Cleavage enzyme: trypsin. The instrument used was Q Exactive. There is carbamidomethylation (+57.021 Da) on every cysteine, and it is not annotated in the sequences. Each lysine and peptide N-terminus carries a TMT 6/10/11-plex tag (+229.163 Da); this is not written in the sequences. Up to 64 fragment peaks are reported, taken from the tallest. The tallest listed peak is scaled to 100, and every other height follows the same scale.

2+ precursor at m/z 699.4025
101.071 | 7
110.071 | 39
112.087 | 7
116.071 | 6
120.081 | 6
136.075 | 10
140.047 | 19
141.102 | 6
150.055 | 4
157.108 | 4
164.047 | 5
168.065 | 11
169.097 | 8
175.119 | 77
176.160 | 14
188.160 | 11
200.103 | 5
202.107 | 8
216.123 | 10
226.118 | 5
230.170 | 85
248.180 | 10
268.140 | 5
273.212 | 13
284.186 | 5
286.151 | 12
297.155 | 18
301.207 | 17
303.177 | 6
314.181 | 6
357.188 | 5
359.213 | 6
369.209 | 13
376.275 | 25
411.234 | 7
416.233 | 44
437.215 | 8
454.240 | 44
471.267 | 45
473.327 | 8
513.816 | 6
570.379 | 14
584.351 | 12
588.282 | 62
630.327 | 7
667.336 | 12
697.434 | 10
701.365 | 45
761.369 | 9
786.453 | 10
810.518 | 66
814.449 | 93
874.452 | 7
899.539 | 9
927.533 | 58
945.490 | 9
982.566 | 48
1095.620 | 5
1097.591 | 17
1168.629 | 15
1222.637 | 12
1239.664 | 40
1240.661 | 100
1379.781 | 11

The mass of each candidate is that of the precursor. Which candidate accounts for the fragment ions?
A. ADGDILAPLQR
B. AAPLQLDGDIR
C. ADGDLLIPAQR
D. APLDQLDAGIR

The answer is C.

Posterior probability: 0.99
Assigned peaks: [(814.449, "b6"), (230.170, "cleaved tag"), (175.119, "y1"), (810.518, "y7"), (588.282, "b4"), (927.533, "b7"), (982.566, "y9"), (701.365, "b5"), (471.267, "y4"), (454.240, "y4-NH3"), (416.233, "b2"), (297.155, "int PAQ"), (1097.591, "y10"), (301.207, "b1"), (273.212, "a1"), (286.151, "y2-NH3"), (584.351, "y5"), (786.453, "a6"), (697.434, "y6"), (899.539, "a7"), (169.097, "int PA"), (101.071, "immonium Q"), (112.087, "immonium R-NH3"), (141.102, "int PA-CO"), (303.177, "y2"), (1095.620, "b9"), (357.188, "y3-NH3"), (200.103, "int AQ"), (157.108, "y1-H2O")]